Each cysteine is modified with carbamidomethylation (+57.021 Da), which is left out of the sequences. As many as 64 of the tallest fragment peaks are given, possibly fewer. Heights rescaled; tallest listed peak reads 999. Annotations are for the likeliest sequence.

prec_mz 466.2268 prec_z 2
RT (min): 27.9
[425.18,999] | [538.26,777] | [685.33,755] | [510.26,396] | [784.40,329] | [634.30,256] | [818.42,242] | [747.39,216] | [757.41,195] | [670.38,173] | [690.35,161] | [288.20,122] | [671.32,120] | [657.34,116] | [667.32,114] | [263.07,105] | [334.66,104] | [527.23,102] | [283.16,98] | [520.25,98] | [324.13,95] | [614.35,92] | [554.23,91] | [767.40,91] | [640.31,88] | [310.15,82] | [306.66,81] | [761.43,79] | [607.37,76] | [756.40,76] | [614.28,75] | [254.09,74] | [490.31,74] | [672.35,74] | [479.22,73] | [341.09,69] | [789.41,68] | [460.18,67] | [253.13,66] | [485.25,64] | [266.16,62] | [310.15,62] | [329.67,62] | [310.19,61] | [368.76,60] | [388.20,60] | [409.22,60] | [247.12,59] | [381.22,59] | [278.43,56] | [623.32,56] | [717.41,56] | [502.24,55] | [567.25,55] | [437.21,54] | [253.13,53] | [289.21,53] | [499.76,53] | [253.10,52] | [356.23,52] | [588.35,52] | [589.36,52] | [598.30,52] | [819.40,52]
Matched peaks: 247.12: y2 | 310.15: b3 | 324.13: AHD internal | 425.18: b4 | 437.21: AHDI internal | 510.26: a5 | 520.25: b5-H2O | 538.26: b5 | 657.34: a6 | 667.32: b6-H2O | 685.33: b6 | 756.40: a7 | 784.40: b7
Sequence: TAHDIFVE
Chance of being right: 95%
Also possible: none found
Modifications: none
Chemical formula: C42H62N10O14
Monoisotopic mass: 930.4447 Da
Bonds covered: 5 of 7
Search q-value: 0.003
Protein: N-acetylmuramate/N-acetylglucosamine kinase (amgK, Q9A2M2)
Residues: 178-185
Taxon: Caulobacter vibrioides
Neutral mass: 930.439 Da
Stretches of unproven order: T1-H3

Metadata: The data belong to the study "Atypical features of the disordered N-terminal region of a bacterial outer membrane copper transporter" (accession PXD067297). The sample is from Caulobacter vibrioides NA1000. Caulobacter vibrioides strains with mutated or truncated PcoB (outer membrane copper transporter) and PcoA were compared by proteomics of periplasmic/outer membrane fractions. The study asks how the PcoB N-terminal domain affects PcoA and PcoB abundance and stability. Experimental condition: strain: NA1000; medium: PYE. The peptides result from digestion with trypsin. Data acquired on timsTOF Pro.